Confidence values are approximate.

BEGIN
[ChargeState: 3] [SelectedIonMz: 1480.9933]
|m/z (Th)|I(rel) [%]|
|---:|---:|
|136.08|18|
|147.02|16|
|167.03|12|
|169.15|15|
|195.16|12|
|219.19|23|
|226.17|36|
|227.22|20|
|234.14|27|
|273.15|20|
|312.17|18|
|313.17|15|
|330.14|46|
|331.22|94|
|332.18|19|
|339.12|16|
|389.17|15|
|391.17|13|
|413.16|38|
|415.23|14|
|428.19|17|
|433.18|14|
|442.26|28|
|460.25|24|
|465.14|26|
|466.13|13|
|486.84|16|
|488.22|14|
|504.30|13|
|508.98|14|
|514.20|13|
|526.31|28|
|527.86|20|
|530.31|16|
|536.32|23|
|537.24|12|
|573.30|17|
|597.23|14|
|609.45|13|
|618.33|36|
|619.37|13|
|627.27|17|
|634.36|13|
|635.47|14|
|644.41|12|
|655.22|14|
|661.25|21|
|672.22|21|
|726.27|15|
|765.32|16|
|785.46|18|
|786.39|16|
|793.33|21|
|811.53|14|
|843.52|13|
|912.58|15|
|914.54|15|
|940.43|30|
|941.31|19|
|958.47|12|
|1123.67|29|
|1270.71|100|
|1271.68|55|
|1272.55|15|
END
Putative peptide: none found

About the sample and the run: The sample was taken from Mus musculus. Which instrument? Orbitrap Fusion Lumos. Expect fragment mass errors of up to 0.5 m/z.